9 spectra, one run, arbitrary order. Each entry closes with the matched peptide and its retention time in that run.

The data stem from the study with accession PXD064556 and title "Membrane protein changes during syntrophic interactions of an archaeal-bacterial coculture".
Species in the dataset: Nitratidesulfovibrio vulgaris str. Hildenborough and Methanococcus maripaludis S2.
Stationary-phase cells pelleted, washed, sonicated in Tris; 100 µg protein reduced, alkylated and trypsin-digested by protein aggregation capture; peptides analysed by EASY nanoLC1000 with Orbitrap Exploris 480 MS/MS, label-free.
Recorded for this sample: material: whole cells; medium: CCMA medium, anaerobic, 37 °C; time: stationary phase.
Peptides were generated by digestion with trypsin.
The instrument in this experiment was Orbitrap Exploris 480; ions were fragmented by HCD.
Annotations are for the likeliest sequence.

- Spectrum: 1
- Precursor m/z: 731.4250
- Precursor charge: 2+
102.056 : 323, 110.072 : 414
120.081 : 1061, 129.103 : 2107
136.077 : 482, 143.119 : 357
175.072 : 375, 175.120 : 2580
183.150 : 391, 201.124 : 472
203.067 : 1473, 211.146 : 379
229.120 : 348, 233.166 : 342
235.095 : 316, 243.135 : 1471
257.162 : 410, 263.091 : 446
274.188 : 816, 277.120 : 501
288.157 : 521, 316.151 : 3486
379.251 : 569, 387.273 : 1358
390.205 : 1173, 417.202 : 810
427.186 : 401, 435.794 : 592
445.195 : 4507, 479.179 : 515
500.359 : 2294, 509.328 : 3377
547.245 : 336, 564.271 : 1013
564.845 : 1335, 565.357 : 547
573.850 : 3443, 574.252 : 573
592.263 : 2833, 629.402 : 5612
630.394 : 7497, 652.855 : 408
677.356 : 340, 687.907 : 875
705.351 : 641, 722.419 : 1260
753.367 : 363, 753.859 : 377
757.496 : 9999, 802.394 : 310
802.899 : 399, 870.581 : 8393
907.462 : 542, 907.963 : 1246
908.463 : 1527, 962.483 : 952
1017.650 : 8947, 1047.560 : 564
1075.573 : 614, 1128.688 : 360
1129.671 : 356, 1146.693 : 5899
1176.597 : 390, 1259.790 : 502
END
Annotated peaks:
m/z 757.496: y6
m/z 1017.650: y8
m/z 870.581: y7
m/z 630.394: y10(2+)
m/z 1146.693: y9
m/z 629.402: y5
m/z 445.195: b4
m/z 316.151: b3
m/z 573.850: y9(2+)
m/z 509.328: y8(2+)
m/z 592.263: b5
m/z 175.120: y1
m/z 500.359: y4
m/z 203.067: b2
m/z 243.135: IE internal
m/z 387.273: y3
m/z 564.845: y9-H2O(2+)
m/z 722.419: precursor-H2O(2+)
m/z 390.205: IEF internal
m/z 120.081: imm(F)
m/z 564.271: a5
m/z 962.483: b8
m/z 687.907: y11(2+)
m/z 274.188: y2
m/z 417.202: a4
m/z 705.351: b6
m/z 1075.573: b9
m/z 435.794: y7(2+)
m/z 574.252: b5-H2O
m/z 379.251: y6(2+)
m/z 288.157: a3
m/z 277.120: EF internal
m/z 201.124: DI-CO internal
m/z 257.162: y2-NH3
m/z 427.186: b4-H2O
m/z 175.072: a2
m/z 1128.688: y9-H2O
m/z 1129.671: y9-NH3
m/z 229.120: DI internal
m/z 677.356: a6
m/z 102.056: imm(E)
Leading candidate: SDIEFLKELIVR - 99%
RT (min): 40.6

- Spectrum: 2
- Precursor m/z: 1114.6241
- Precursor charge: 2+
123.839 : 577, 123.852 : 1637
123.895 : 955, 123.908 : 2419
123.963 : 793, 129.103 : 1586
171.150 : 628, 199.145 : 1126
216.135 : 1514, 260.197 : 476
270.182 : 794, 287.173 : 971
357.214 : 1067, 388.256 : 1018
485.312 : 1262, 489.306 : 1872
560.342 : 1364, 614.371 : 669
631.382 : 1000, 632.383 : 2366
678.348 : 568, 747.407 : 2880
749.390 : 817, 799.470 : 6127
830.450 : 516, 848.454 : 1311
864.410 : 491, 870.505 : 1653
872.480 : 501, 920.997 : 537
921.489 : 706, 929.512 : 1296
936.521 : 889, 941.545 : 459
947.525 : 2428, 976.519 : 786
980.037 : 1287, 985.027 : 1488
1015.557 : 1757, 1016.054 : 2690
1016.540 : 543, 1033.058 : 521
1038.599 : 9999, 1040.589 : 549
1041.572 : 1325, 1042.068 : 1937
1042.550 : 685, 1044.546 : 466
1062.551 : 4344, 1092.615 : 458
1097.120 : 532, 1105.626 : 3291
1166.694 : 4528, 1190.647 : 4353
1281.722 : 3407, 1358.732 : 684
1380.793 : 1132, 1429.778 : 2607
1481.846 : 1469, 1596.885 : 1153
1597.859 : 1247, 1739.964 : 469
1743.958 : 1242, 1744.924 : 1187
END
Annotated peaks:
m/z 1038.599: y11
m/z 799.470: y8
m/z 1166.694: y12
m/z 1190.647: b11
m/z 1062.551: b10
m/z 1281.722: y13
m/z 1105.626: precursor-H2O(2+)
m/z 747.407: b7
m/z 1016.054: y20(2+) isotope
m/z 1429.778: b14
m/z 947.525: b9
m/z 632.383: b6
m/z 1042.068: b21(2+) isotope
m/z 489.306: y4
m/z 1015.557: y20(2+)
m/z 870.505: y9
m/z 129.103: y1-H2O
m/z 216.135: SK internal
m/z 985.027: b20(2+)
m/z 1481.846: y15
m/z 560.342: y5
m/z 1041.572: b21(2+)
m/z 848.454: b8
m/z 929.512: b9-H2O
m/z 980.037: y19(2+)
m/z 485.312: b5
m/z 1597.859: b16
m/z 1380.793: y14
m/z 199.145: b2
m/z 357.214: b4
m/z 388.256: y3
m/z 631.382: y6
m/z 287.173: ASK internal
m/z 936.521: y18(2+)
m/z 270.182: b3
m/z 976.519: b20-NH3(2+)
m/z 1358.732: b13
m/z 614.371: b6-H2O
m/z 171.150: a2
m/z 920.997: b19(2+)
m/z 1033.058: b21-NH3(2+)
m/z 830.450: b8-H2O
m/z 872.480: y17(2+)
m/z 260.197: y2
m/z 1044.546: b10-H2O
m/z 941.545: y10
Leading candidate: VVASKFDTVDKPAAPAAATQLK - 99%
RT (min): 18.4

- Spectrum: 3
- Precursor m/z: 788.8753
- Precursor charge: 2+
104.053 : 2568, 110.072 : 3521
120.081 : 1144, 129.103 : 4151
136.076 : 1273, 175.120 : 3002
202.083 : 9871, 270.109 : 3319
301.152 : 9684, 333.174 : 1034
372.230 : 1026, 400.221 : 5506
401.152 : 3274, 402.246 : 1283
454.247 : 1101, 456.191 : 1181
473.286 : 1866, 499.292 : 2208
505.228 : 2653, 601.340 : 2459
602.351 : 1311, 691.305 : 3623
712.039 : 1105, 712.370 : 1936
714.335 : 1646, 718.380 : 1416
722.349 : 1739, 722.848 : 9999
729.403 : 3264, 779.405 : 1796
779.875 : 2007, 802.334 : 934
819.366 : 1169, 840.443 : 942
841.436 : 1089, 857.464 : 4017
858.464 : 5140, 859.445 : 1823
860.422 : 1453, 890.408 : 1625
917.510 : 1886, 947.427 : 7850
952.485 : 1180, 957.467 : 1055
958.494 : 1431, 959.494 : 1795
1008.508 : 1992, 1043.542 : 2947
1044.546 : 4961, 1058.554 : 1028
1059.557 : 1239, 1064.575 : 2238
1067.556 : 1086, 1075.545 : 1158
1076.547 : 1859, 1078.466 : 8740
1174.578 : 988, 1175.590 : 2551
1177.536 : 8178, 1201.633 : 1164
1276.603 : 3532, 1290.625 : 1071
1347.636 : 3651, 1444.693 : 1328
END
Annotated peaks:
m/z 202.083: b2
m/z 301.152: b3
m/z 1078.466: y10
m/z 1177.536: y11
m/z 947.427: y9
m/z 400.221: b4
m/z 129.103: y1-H2O
m/z 691.305: y6
m/z 1276.603: y12
m/z 505.228: y5
m/z 104.053: imm(M)
m/z 499.292: b5
m/z 779.875: precursor-H2O(2+)
m/z 890.408: y8
m/z 819.366: y7
m/z 802.334: y7-NH3
Leading candidate: SNVVVMGAQWGDEGK - 99%
RT (min): 27.5

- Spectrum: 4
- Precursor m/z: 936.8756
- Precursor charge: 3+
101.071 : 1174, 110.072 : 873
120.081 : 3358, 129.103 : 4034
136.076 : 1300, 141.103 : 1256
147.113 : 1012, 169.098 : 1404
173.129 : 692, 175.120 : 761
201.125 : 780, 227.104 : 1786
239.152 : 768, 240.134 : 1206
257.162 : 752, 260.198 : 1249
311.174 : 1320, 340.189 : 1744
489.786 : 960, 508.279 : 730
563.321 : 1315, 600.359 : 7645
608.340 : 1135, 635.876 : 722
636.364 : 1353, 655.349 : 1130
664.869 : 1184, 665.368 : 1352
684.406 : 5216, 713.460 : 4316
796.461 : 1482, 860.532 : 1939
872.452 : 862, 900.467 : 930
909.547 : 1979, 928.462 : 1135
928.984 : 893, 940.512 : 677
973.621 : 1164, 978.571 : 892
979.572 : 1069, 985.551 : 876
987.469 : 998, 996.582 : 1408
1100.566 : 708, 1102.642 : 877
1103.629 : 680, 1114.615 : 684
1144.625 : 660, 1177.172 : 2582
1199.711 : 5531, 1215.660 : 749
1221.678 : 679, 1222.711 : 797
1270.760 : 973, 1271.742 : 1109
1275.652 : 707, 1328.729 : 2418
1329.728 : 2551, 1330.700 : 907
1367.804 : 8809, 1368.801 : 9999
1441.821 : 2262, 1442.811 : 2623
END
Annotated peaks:
m/z 1368.801: y12 isotope
m/z 1367.804: y12
m/z 600.359: y10(2+)
m/z 1199.711: y10
m/z 684.406: y12(2+)
m/z 713.460: y6
m/z 129.103: y1-H2O
m/z 120.081: imm(F)
m/z 1329.728: b13 isotope
m/z 1328.729: b13
m/z 1441.821: b14
m/z 909.547: b8
m/z 860.532: y7
m/z 227.104: PE internal
m/z 340.189: PEI internal
m/z 796.461: b7
m/z 996.582: b9
m/z 169.098: PA internal
m/z 636.364: b12(2+)
m/z 665.368: b6-H2O
m/z 311.174: b3-H2O
m/z 563.321: b10-H2O(2+)
m/z 141.103: PA-CO internal
m/z 260.198: y2
m/z 664.869: b13(2+)
m/z 101.071: imm(Q)
m/z 973.621: y8
m/z 655.349: PAPELF internal
m/z 979.572: b9-H2O isotope
m/z 147.113: y1
m/z 1270.760: y11
m/z 489.786: b9-H2O(2+)
m/z 978.571: b9-H2O
m/z 201.125: b2
m/z 257.162: QK internal
m/z 508.279: PAPEL internal
m/z 635.876: y11(2+)
m/z 173.129: a2
Leading candidate: VTQKPEIISFAGGLPAPELFPVKEIK - 99%
RT (min): 38.5

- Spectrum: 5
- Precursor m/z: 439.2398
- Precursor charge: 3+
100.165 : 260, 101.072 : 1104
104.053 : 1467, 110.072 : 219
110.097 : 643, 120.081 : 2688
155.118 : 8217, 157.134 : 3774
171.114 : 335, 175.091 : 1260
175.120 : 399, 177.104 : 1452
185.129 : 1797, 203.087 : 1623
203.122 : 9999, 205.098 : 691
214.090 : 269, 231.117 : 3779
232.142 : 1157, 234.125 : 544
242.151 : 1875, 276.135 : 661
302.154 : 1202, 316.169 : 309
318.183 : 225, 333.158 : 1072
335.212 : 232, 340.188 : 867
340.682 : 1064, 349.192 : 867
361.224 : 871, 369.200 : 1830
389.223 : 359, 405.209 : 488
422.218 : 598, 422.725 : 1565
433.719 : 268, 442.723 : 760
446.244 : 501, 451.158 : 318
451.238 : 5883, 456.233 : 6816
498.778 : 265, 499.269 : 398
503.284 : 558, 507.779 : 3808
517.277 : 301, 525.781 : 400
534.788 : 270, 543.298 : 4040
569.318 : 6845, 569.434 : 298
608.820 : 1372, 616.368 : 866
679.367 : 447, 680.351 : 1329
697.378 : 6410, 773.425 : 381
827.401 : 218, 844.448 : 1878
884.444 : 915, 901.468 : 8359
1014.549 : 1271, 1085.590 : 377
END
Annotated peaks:
m/z 203.122: a2
m/z 901.468: y8
m/z 569.318: y5
m/z 456.233: y4
m/z 697.378: y6
m/z 451.238: y8(2+)
m/z 543.298: y10(2+)
m/z 507.779: y9(2+)
m/z 231.117: b2
m/z 157.134: AL-CO internal
m/z 120.081: imm(F)
m/z 844.448: y7
m/z 242.151: QL internal
m/z 369.200: y3
m/z 185.129: AL internal
m/z 203.087: MA internal
m/z 422.725: y7(2+)
m/z 104.053: imm(M)
m/z 177.104: GF-CO internal
m/z 608.820: y11(2+)
m/z 680.351: y6-NH3
m/z 1014.549: y9
m/z 175.091: MA-CO internal
m/z 302.154: b3
m/z 232.142: y2
m/z 101.072: imm(Q)
m/z 333.158: GFQ internal
m/z 340.682: y6-NH3(2+)
m/z 884.444: y8-NH3
m/z 349.192: y6(2+)
m/z 340.188: y6-H2O(2+)
m/z 442.723: y8-NH3(2+)
m/z 205.098: GF internal
m/z 276.135: FQ internal
m/z 446.244: LGFQ internal
m/z 679.367: y6-H2O
m/z 175.120: y1
m/z 499.269: y9-NH3(2+)
m/z 1085.590: y10
m/z 389.223: FQL internal
m/z 171.114: LG internal
m/z 316.169: MAL internal
m/z 534.788: y10-NH3(2+)
m/z 498.778: y9-H2O(2+)
m/z 318.183: LGF internal
m/z 110.072: imm(H)
Leading candidate: VMALGFQLSHGR - 99%
RT (min): 26.7

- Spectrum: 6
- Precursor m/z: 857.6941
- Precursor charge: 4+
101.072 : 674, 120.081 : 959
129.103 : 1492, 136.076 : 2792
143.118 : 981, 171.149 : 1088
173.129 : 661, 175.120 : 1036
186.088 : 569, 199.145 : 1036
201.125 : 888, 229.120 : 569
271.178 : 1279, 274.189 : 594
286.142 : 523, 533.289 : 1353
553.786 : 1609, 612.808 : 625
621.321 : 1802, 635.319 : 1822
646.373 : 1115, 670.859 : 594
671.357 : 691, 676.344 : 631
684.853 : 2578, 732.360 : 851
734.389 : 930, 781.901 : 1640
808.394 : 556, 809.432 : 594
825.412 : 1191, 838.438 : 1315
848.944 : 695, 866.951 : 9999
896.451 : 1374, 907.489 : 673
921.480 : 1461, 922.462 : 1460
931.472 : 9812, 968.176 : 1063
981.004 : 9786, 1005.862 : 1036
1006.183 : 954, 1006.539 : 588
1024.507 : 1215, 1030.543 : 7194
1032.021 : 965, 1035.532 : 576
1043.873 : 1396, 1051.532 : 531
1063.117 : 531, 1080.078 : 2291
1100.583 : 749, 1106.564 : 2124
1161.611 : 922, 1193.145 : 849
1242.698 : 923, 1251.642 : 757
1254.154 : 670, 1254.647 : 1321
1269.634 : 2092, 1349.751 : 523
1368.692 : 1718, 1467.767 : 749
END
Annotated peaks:
m/z 866.951: y15(2+)
m/z 931.472: y16(2+)
m/z 981.004: y17(2+)
m/z 1030.543: y18(2+)
m/z 136.076: imm(Y)
m/z 684.853: b14(2+)
m/z 1080.078: y19(2+)
m/z 1106.564: b12
m/z 1269.634: b13
m/z 635.319: b13(2+)
m/z 621.321: y16(3+)
m/z 1368.692: b14
m/z 781.901: y13(2+)
m/z 553.786: b12(2+)
m/z 921.480: b10
m/z 922.462: y16-H2O(2+)
m/z 1043.873: y28(3+)
m/z 533.289: y4
m/z 1254.647: b24(2+) isotope
m/z 838.438: y14(2+)
m/z 646.373: y5
m/z 171.149: VV-CO internal
m/z 175.120: y1
m/z 199.145: VV internal
m/z 734.389: b15(2+)
m/z 1161.611: y20(2+)
m/z 201.125: ID-CO internal
m/z 732.360: y12(2+)
m/z 1100.583: y30(3+)
m/z 1467.767: b15
m/z 101.072: a2
m/z 1254.154: b24(2+)
m/z 676.344: b14-NH3(2+)
m/z 274.189: y2
m/z 1035.532: b11
m/z 186.088: b3
m/z 229.120: ID internal
m/z 808.394: b9
m/z 286.142: GID internal
Leading candidate: GAGIDLGSHLNAYVVVEGLVREQEGSMLMQVR - 99%
RT (min): 48.5

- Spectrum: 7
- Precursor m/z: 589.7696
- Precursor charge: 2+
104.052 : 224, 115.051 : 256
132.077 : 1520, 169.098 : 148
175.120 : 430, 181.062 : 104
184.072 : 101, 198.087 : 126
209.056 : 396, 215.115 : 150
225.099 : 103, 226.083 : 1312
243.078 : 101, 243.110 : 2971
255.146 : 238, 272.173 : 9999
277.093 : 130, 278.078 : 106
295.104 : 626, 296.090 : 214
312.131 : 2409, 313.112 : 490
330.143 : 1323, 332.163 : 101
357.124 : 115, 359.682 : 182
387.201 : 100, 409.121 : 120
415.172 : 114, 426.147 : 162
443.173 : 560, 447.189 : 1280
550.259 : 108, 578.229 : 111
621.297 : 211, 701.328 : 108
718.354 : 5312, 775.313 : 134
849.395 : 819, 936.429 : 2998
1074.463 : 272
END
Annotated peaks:
m/z 272.173: y2
m/z 718.354: y6
m/z 936.429: y8
m/z 243.110: b2
m/z 312.131: b3-H2O
m/z 330.143: b3
m/z 226.083: b2-NH3
m/z 447.189: PAYD internal
m/z 849.395: y7
m/z 443.173: b4-H2O
m/z 313.112: b3-NH3
m/z 175.120: y1
m/z 255.146: y2-NH3
m/z 104.052: imm(M)
m/z 621.297: y5
m/z 359.682: y6(2+)
m/z 215.115: a2
m/z 169.098: PA internal
m/z 775.313: b7-NH3
m/z 701.328: y6-NH3
m/z 550.259: y4
m/z 225.099: b2-H2O
m/z 332.163: PAY internal
m/z 387.201: y3
Leading candidate: NQSMPAYDPR - 99%
RT (min): 15.6

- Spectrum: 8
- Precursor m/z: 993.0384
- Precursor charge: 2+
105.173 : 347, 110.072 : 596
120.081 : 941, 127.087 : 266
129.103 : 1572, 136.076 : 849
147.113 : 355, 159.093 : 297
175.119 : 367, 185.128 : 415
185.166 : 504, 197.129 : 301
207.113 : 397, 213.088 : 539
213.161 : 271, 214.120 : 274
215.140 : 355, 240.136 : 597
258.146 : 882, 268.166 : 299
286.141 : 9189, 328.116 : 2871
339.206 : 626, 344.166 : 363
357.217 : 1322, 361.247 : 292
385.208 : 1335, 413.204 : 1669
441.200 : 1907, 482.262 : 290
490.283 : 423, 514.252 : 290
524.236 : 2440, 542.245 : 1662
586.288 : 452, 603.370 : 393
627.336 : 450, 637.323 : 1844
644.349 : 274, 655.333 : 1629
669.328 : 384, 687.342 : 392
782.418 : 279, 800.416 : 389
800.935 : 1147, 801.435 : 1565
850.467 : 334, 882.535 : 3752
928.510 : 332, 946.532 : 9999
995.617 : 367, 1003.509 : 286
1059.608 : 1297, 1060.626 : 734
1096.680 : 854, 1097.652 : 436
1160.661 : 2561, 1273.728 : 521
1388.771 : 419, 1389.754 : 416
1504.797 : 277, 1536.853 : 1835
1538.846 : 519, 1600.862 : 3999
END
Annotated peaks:
m/z 946.532: y8
m/z 286.141: b3
m/z 1600.862: y14
m/z 882.535: y8-CH4SO
m/z 328.116: PDD internal
m/z 1160.661: y10
m/z 441.200: PDDI internal
m/z 1536.853: y14-CH4SO
m/z 542.245: PDDIT internal
m/z 655.333: PDDITI internal
m/z 129.103: y1-H2O
m/z 801.435: y14(2+) isotope
m/z 385.208: b4
m/z 357.217: a4
m/z 1059.608: y9
m/z 800.935: y14(2+)
m/z 258.146: a3
m/z 213.088: PD internal
m/z 1273.728: y11
m/z 185.166: LV-CO internal
m/z 586.288: PM(ox)VLE internal
m/z 490.283: y4
m/z 1388.771: y12
m/z 603.370: y5
m/z 687.342: PM(ox)VLET internal
m/z 995.617: y9-CH4SO
m/z 344.166: PM(ox)V internal
m/z 215.140: IT internal
m/z 147.113: y1
m/z 850.467: y15(2+)
m/z 928.510: y8-H2O
m/z 197.129: VP internal
m/z 361.247: y3
m/z 482.262: b5
m/z 213.161: LV internal
Leading candidate: GDLVPDDITIPM(ox)VLETLK - 99%
RT (min): 48.0

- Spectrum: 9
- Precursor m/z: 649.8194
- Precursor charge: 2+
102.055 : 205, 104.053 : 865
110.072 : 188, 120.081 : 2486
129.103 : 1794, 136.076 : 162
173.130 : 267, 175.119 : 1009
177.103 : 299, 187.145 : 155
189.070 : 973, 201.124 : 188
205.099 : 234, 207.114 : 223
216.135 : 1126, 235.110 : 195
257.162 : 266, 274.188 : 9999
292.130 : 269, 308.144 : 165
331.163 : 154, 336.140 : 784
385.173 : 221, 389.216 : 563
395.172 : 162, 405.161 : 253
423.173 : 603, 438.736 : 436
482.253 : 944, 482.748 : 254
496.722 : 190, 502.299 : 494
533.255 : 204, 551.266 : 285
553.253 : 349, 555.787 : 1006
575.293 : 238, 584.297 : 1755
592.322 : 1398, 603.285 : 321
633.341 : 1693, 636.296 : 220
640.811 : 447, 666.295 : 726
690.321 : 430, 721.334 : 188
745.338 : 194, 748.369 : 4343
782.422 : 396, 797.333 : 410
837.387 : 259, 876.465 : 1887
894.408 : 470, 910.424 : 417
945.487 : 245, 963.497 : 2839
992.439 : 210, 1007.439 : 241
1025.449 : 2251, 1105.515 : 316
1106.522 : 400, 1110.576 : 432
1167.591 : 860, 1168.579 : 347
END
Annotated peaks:
m/z 274.188: y2
m/z 748.369: y6
m/z 963.497: y8
m/z 120.081: imm(F)
m/z 1025.449: b9
m/z 876.465: y7
m/z 584.297: y10(2+)
m/z 633.341: y5
m/z 216.135: SK internal
m/z 175.119: y1
m/z 555.787: y9(2+)
m/z 189.070: b2
m/z 482.253: y8(2+)
m/z 104.053: imm(M)
m/z 1167.591: y10
m/z 336.140: b3
m/z 666.295: b6
m/z 423.173: b4
m/z 389.216: y3
m/z 502.299: y4
m/z 640.811: precursor-H2O(2+)
m/z 438.736: y7(2+)
m/z 910.424: b8
m/z 797.333: b7
m/z 177.103: GF-CO internal
m/z 551.266: b5
m/z 292.130: GFS internal
m/z 257.162: y2-NH3
m/z 405.161: b4-H2O
m/z 945.487: y8-H2O
m/z 1007.439: b9-H2O
m/z 575.293: y10-H2O(2+)
m/z 205.099: GF internal
m/z 207.114: FS-CO internal
m/z 533.255: b5-H2O
m/z 235.110: FS internal
m/z 308.144: a3
m/z 331.163: SKD internal
Leading candidate: MGFSKDMIDVR - 99%
RT (min): 25.4